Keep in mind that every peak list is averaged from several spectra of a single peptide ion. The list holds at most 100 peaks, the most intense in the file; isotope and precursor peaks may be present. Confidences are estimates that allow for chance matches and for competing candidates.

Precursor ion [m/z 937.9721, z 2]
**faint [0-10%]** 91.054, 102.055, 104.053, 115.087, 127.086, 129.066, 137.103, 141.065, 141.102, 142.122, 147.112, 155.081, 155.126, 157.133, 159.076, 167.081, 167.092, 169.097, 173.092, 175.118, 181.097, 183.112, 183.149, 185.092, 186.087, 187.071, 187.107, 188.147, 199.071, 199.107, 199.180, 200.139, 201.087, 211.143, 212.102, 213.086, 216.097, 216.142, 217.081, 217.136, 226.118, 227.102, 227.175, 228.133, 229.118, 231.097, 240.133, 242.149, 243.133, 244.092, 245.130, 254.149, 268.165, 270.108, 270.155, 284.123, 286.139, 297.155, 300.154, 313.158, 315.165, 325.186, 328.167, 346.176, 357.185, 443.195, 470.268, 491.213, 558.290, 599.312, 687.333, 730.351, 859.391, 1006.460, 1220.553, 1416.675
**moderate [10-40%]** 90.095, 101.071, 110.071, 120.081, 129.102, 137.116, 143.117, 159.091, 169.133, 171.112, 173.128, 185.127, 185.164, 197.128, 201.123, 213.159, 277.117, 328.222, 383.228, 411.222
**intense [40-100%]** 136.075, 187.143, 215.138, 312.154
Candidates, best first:
- TIIMPVDVFEMELSDK(+8.01): 0.99
PTMs: a heavy SILAC label on K16; Monoisotopic mass: 1873.9297 Da; Bond coverage: 12 of 15; Protein's organism: Escherichia coli; Stretches of unproven order: T1-I2, P5-V6, D7-V8
What each peak is:
- imm E, 102.055
- imm M, 104.053
- imm F, 120.081
- y1-H2O+, 137.116
- y1+, 155.126
- a2+, 187.143
- a2+ M+1, 188.147
- b2-H2O+, 197.128
- b2+, 215.138
- b2+ M+1, 216.142
- y2+, 270.155
- int PVD, 312.154
- int PVD M+1, 313.158
- int MPV, 328.167
- b3+, 328.222
- y3+, 357.185
- int PVDV, 411.222
- int MPVD, 443.195
- y4+, 470.268
- int DVFE, 491.213
- int PVDVF, 558.290
- y5+, 599.312
- int PVDVFE, 687.333
- y6+, 730.351
- y7+, 859.391
- y8+, 1006.460
- y10+, 1220.553
- y12+, 1416.675

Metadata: Source organism: Escherichia coli. Fragmentation by HCD.